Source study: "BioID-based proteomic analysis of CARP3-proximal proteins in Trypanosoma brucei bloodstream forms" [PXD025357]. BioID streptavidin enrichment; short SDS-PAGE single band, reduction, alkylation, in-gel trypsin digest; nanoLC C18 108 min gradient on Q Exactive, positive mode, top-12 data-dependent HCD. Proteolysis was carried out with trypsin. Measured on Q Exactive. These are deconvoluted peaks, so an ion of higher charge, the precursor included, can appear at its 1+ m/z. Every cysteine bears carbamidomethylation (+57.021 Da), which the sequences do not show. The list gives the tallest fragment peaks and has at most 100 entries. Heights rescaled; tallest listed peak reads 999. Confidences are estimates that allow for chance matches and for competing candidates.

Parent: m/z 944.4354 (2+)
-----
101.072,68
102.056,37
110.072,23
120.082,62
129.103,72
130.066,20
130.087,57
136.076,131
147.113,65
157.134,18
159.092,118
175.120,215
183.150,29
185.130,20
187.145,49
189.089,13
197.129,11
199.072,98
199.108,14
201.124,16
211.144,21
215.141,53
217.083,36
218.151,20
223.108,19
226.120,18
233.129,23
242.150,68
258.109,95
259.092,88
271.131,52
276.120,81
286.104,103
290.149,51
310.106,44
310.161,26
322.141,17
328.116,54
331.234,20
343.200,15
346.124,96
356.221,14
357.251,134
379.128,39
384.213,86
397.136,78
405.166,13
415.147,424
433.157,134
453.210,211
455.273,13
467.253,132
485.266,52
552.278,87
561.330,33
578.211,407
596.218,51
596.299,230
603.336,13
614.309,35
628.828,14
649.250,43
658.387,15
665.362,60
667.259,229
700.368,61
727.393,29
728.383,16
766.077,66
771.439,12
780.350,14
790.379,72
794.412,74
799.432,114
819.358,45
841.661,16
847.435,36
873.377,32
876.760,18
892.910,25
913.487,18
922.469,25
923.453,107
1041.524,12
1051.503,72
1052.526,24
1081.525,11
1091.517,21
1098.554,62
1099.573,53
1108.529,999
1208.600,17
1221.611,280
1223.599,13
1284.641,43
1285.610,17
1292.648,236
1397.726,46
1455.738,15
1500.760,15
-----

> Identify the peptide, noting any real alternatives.
[Acetyl]-SSESYAIGQEELVYDR
Chance of being right: 99%

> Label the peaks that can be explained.
y9 1108.529, b4-H2O 415.147, b5-H2O 578.211, y10 1221.611, y11 1292.648, b6 667.259, y1 175.120, y3 453.210, b4 433.157, Imm-Y 136.076, y7 923.453, b2-H2O 199.072, b3 346.124, QE internal 258.109, EE internal 259.092, y4 552.278, y6 794.412, y8 1051.503, Imm-Q 101.072, AIG internal 242.150, y5 665.362, b3-H2O 328.116, b5 596.218, y2 290.149, b8-H2O 819.358, b6-H2O 649.250, a1 102.056, b2 217.083, y9-NH3 1091.517, AI internal 185.130, AI-CO internal 157.134, SYA internal 322.141, b7 780.350, a4 405.166, a2 189.089

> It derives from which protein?
DNA-directed RNA polymerases II subunit, putative (Tb10.389.0110, Q388R5), residues 2 to 17.

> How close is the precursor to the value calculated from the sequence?
The error is +1.5 ppm relative to the theoretical m/z of 944.4340.